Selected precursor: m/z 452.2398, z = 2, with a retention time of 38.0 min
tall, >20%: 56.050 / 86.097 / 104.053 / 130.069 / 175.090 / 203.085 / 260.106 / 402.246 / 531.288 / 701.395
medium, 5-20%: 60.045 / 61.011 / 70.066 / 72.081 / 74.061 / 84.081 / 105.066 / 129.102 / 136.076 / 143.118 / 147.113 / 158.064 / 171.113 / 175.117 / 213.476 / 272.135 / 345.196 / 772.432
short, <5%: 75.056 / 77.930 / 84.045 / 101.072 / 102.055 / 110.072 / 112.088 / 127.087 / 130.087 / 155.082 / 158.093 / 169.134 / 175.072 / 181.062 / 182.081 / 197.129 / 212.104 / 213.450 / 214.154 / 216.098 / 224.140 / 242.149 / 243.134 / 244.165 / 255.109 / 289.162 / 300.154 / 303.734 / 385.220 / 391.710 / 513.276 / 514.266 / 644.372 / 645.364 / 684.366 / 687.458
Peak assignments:
ion	m/z
y1 +R	175.117
y2 +N	289.162
y3 +L	402.246
y4 +E	531.288
y5 +I	644.372
y6 +G	701.395
y7 +A	772.432
b2 +MA	203.085
b3 +G	260.106
y1-NH3	158.093
y2-NH3	272.135
y3-NH3	385.220
y4-H2O	513.276
y4-NH3	514.266
y6-NH3	684.366
a2	175.090
internal GI-CO	143.118
internal GI	171.113
internal AGI	242.149
internal IE	243.134
internal GIE	300.154
imm. E-H2O	84.045
imm. L/I	86.097
imm. E	102.055
imm. M	104.053
imm. R-NH3	112.088
Peptide: MAGIELNR
Assignment confidence: 99%
Modifications: none | Elemental formula: C37H66N12O12S | Precursor error: +0.7 ppm | Intensity explained: 63% | Bond coverage: 7 of 7 | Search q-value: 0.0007 | Taxon: Fructobacillus tropaeoli | Peptide ends: one end was not made by the enzyme

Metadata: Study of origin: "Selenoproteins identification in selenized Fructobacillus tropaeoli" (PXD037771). The sample material stems from Fructobacillus tropaeoli. Sample details: strain: CRL 2034; material: cell-free extract; medium: MRSf; time: 24 h growth; extract: size-exclusion chromatography selenium peak fraction, trypsin digest. Protease: trypsin. Recorded with HCD fragmentation (instrument: Q Exactive HF).